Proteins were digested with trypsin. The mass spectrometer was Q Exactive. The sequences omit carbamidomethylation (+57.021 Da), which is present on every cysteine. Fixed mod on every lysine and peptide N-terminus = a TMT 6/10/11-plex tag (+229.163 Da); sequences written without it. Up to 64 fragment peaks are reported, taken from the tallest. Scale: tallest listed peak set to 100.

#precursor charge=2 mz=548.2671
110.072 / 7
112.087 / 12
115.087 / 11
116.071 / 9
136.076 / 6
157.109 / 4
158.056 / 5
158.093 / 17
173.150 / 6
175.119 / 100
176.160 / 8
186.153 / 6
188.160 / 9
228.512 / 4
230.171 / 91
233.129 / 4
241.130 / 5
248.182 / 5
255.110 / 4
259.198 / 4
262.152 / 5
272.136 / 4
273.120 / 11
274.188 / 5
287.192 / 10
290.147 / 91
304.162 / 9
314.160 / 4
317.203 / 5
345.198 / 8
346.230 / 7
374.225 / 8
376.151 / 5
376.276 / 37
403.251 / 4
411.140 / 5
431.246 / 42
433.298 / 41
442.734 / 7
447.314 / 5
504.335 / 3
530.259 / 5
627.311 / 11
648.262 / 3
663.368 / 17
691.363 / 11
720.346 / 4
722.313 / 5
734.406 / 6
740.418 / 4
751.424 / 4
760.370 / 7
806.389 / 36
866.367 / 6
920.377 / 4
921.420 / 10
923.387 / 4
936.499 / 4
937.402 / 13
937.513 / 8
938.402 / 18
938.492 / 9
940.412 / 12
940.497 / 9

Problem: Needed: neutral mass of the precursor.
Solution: It comes to 1094.520 Da, via (m/z − 1.00728) × 2.

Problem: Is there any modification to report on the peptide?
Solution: None.

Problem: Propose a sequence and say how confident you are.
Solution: GSGPYDDR, 98%

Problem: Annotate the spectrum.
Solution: 112.087 [imm(R-NH3)], 136.076 [imm(Y)], 157.109 [y1-H2O], 158.093 [y1-NH3], 175.119 [y1], 230.171 [whole tag], 259.198 [a1], 272.136 [y2-H2O], 273.120 [y2-NH3], 287.192 [b1], 290.147 [y2], 346.230 [a2], 374.225 [b2], 376.151 [int(PYD)], 403.251 [a3], 431.246 [b3], 648.262 [y5-NH3], 663.368 [a5], 691.363 [b5], 722.313 [y6], 806.389 [b6], 921.420 [b7]

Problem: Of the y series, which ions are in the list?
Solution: y1, y2 and y6.

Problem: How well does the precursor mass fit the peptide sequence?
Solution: Taking 548.2670 as the calculated m/z, the error equals +0.1 ppm.